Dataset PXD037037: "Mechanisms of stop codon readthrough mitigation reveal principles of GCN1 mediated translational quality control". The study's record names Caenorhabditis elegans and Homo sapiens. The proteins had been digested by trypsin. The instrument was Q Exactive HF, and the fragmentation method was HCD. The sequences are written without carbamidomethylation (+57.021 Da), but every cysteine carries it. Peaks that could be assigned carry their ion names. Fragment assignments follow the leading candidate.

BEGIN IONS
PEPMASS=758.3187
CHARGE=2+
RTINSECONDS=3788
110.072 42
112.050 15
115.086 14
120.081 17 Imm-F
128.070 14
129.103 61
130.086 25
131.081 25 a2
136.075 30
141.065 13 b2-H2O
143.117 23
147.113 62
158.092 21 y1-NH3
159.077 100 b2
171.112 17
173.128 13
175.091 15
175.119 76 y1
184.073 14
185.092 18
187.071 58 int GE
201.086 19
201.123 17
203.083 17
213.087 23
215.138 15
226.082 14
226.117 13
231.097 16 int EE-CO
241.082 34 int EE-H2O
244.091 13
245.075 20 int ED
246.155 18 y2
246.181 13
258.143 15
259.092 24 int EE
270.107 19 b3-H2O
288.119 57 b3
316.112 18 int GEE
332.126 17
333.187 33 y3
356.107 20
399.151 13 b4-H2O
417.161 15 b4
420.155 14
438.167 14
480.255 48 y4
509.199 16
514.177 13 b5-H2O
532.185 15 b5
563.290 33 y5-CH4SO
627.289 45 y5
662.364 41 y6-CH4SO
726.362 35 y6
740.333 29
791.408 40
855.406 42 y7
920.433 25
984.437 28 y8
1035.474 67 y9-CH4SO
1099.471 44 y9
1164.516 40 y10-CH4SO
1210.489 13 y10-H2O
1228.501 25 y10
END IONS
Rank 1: TGEEDEEVM[+15.9949]FSAR - firm
Modifications: oxidation on M9 | Chemical formula: C61H94N16O27S | Calculated monoisotopic mass: 1514.6195 Da | Protein match: Nuclear Pore complex Protein (npp-9, Q86G90) | Position in protein: 764-776 | Observed mass: 1514.623 Da | Residues the ladder does not order: T1-G2